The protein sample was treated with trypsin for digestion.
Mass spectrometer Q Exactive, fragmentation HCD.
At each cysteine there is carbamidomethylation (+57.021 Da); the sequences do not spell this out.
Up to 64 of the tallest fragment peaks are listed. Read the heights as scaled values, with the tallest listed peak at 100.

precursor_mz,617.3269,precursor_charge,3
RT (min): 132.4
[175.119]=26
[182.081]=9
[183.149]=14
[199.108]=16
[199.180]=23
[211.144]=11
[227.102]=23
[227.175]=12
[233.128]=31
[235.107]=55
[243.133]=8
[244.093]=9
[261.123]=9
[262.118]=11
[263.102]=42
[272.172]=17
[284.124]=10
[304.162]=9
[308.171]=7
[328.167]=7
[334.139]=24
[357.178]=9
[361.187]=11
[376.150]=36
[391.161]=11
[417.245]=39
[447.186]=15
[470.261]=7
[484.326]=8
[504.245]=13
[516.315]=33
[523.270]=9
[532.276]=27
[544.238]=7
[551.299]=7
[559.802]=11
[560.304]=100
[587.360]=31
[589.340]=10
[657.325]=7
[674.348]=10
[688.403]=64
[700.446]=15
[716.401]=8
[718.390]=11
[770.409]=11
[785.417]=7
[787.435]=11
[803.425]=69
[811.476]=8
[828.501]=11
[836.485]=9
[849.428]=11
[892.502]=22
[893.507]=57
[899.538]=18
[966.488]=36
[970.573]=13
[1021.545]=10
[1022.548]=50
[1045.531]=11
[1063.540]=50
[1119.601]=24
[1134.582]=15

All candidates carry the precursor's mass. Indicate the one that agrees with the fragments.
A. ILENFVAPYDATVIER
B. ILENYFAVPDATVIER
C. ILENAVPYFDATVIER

The answer is A.

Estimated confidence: 0.98
Marked peaks: y1 175.119, a2 199.180, b2 227.175, y2 304.162, int. LEN 357.178, int. NFV 361.187, int. PYD 376.150, int. ENF 391.161, y3 417.245, int. APYD 447.186, b4 470.261, int. LENF 504.245, y4 516.315, y9-H2O++ 523.270, y9++ 532.276, y6 688.403, b6 716.401, b7-NH3 770.409, y7-H2O 785.417, b7 787.435, y7 803.425, y8 966.488, y9-H2O 1045.531, y9 1063.540, y10 1134.582
Probably mixed in: DFAAQLPMVLK [z=2] - b2 263.102, b3 334.139, y5 587.360, y6 700.446, y7 828.501, y8 899.538, y9 970.573